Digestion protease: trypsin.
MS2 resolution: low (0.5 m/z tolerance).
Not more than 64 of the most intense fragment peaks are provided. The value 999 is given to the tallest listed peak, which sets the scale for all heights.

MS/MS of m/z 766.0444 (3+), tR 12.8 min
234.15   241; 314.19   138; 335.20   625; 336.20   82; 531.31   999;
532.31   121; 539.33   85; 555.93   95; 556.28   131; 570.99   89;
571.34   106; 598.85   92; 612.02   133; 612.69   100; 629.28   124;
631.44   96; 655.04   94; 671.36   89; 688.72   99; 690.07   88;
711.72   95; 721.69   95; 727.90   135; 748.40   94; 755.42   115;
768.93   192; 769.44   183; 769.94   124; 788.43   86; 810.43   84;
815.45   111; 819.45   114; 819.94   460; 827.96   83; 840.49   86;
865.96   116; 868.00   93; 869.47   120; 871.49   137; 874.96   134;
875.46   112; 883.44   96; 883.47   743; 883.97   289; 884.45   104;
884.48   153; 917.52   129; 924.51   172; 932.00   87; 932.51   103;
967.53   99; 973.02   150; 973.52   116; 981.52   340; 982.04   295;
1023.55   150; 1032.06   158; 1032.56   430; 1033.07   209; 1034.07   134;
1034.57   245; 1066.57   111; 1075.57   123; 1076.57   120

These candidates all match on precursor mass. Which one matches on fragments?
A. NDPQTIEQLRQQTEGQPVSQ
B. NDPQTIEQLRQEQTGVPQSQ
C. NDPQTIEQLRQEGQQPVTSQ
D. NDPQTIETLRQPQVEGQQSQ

Candidate C. The number of matched b and y ions is 9 for A, 9 for B, 14 for C and 8 for D.

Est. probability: 99%
Labelled peaks: {"234.15": "y2", "335.20": "y3", "531.31": "y5", "532.31": "y5 iso1", "556.28": "b5", "629.28": "y11 2+", "755.42": "b13 2+", "769.44": "y7-H2O", "819.45": "b14 2+", "883.47": "b15 2+", "932.00": "b16 2+", "973.52": "y9", "981.52": "b17 2+", "1032.06": "b18 2+", "1075.57": "b19 2+"}